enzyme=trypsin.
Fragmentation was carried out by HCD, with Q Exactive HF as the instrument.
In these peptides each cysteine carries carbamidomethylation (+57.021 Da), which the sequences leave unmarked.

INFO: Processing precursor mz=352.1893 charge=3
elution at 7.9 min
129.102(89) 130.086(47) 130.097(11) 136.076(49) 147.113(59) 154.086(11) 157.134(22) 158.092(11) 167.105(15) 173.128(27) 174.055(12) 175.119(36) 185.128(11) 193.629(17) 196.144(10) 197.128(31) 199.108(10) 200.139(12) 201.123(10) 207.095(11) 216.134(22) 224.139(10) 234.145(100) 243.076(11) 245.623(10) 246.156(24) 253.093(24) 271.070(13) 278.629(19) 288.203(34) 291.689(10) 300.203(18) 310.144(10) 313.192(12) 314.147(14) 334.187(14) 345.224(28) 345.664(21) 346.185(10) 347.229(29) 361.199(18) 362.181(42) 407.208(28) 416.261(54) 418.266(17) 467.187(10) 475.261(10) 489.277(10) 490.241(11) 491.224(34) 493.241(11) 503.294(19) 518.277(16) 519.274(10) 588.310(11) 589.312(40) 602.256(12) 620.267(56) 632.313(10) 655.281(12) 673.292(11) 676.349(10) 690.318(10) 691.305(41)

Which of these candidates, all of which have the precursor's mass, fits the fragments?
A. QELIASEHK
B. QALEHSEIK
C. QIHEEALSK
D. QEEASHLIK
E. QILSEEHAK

Which one? C, QIHEEALSK. A count of matched b and y ions gives 1 for A, 2 for B, 6 for C, 1 for D and 2 for E.

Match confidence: almost certain
Matched peaks: 129.102 y1-H2O, 130.086 y1-NH3, 147.113 y1, 157.134 AL-CO internal, 185.128 AL internal, 201.123 y4-NH3^2+, 216.134 y2-H2O, 224.139 b2-H2O, 234.145 y2, 245.623 b4-H2O^2+, 310.144 b5-H2O^2+, 345.664 b6-H2O^2+, 346.185 p-H2O^3+, 347.229 y3, 361.199 b3-H2O, 362.181 b3-NH3, 407.208 y7^2+, 418.266 y4, 467.187 HEEA internal, 490.241 b4-H2O, 491.224 b4-NH3, 620.267 b5-NH3, 676.349 y6, 690.318 b6-H2O, 691.305 b6-NH3